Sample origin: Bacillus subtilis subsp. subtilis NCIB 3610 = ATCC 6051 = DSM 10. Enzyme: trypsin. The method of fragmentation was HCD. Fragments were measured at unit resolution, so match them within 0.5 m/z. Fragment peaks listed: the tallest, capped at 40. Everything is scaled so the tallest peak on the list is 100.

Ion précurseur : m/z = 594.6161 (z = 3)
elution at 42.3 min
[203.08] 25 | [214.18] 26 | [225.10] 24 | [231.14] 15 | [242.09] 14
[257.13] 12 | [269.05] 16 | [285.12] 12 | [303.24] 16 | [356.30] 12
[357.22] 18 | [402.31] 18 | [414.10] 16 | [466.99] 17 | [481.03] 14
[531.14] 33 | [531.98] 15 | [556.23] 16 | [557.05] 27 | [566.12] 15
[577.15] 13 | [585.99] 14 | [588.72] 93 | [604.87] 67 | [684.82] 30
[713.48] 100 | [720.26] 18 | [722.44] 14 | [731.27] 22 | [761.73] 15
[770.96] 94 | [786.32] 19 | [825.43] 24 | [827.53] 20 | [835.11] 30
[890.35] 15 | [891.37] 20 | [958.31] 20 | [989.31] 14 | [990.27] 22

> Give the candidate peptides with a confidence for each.
QLDGC[Carbamidomethyl]FEEMVEIRR
Conf.: near certain

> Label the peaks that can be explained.
- 214.18: a2
- 225.10: b2-NH3
- 242.09: b2
- 357.22: b3
- 402.31: y6++
- 414.10: b4
- 466.99: y7++
- 531.14: y8++
- 588.72: precursor-H2O+++
- 604.87: y9++
- 684.82: y10++
- 713.48: y11++
- 770.96: y12++
- 827.53: y13++

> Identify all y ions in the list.
y6, y7, y8, y9, y10, y11, y12 and y13.

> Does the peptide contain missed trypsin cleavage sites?
No cut occurred after R13, so the count is 1.

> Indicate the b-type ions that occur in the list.
b2, b3 and b4.

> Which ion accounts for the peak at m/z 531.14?
The annotation at m/z 531.14 is y8++, which stands for the last 8 residues (EEMVEIRR), charge 2+.